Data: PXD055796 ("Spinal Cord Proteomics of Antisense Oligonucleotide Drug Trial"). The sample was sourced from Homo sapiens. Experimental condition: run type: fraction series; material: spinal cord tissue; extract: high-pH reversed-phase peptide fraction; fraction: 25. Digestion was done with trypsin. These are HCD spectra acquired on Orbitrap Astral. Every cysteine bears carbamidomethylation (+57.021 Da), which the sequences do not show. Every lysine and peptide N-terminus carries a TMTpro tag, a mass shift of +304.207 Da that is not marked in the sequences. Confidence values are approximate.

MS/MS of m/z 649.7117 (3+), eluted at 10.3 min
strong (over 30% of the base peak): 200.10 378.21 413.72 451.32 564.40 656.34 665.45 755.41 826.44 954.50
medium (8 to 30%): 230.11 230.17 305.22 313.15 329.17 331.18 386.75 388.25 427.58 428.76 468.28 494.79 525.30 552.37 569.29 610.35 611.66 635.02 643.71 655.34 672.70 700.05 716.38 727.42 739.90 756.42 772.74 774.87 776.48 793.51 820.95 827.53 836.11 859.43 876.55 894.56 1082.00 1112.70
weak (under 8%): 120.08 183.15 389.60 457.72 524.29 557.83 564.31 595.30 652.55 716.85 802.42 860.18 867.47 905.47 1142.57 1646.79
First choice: YGMVAQVTQTLK
Estimated confidence: 0.99
Lower-ranked matches: none
Modified residues: only the fixed ones
Calculated monoisotopic mass: 1946.1156 Da
Precursor error: -1.2 ppm
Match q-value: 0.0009
Precursor neutral mass: 1946.113 Da
Order not shown by the fragments: none
Peak labels: int. AQ (200.10); int. TQ (230.11); y4-H2O++ (388.25); y1 (451.32); b1 (468.28); b2 (525.30); y2 (564.40); p-H2O+++ (643.71); b3 (656.34); y3 (665.45); b4 (755.41); y4-NH3 (776.48); y4 (793.51); b5 (826.44); y5-H2O (876.55); y5 (894.56); b6 (954.50)